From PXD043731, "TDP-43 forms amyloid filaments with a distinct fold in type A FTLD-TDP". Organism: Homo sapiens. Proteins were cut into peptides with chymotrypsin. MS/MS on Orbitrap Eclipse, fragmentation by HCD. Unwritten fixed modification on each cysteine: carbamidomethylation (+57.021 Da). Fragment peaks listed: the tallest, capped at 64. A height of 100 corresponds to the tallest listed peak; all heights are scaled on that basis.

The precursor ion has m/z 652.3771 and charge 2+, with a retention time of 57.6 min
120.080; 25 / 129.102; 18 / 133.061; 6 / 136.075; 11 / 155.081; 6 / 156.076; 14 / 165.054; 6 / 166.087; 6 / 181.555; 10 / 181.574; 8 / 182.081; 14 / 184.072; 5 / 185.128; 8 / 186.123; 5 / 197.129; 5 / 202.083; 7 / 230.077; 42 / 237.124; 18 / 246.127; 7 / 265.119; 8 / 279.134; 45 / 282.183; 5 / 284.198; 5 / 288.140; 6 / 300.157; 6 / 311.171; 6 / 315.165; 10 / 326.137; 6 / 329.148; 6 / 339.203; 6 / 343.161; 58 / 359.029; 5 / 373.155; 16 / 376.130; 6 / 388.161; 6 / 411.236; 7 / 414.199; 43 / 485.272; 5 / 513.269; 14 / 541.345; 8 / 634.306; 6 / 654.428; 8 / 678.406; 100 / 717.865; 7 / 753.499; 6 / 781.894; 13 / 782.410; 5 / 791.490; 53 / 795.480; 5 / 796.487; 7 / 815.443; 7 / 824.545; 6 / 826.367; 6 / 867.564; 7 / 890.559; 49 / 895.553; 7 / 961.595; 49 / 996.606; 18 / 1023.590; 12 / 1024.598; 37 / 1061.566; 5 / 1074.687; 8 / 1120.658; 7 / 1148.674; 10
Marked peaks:
ion	m/z
y(1) +H	156.076
y(6)	678.406
y(7) +I	791.490
y(8) +V	890.559
y(9) +A	961.595
y(10) +L	1074.687
b(2) +ND	230.077
b(3) +L	343.161
b(4) +A	414.199
b(5) +V	513.269
b(11)	1148.674
b(3)-NH3	326.137
a(2)	202.083
a(3)	315.165
a(5)	485.272
int. LA	185.128
int. IPA	282.183
int. LAV	284.198
int. DLA	300.157
Sequences that fit:
1) NDLAVIPARVVH (99%)
Mods: none
Formula: C58H98N18O16
Monoisotopic mass: 1302.7408 Da
Precursor error: -0.9 ppm
Share of listed intensity explained: 53%
Bonds covered: 6 of 11
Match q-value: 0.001
Source protein: Differentially expressed in FDCP 8 homolog (DEF8, Q6ZN54)
Organism: Homo sapiens
Neutral mass: 1302.740 Da